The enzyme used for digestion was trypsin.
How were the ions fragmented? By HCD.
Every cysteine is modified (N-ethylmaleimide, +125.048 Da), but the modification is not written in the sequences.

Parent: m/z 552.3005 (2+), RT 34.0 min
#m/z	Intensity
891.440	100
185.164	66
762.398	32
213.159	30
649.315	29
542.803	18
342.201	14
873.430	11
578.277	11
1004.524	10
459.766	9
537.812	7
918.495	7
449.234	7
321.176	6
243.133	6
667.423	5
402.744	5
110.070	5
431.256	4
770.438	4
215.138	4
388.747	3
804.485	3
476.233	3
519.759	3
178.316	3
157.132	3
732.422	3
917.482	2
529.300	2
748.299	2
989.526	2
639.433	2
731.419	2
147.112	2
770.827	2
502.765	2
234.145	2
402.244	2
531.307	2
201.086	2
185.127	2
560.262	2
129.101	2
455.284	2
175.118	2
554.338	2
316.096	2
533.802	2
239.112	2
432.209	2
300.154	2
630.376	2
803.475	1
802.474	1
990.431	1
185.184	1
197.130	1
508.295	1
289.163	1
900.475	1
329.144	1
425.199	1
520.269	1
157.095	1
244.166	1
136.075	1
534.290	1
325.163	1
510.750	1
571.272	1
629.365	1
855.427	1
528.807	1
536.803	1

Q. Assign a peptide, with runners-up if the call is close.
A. VIELAEQSSK
How sure: 99%

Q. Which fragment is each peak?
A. y1-H2O+ 129.101 | y1+ 147.112 | internal LA-CO 157.132 | internal LA 185.127 | a2+ 185.164 | internal AE 201.086 | b2+ 213.159 | internal IE-CO 215.138 | y2+ 234.145 | internal IE 243.133 | y3+ 321.176 | y6++ 325.163 | internal AEQ 329.144 | b3+ 342.201 | y4-NH3+ 432.209 | y4+ 449.234 | b4+ 455.284 | y9++ 502.765 | y5-H2O+ 560.262 | y5+ 578.277 | y6+ 649.315 | y7+ 762.398 | y8-H2O+ 873.430 | y8+ 891.440 | y9+ 1004.524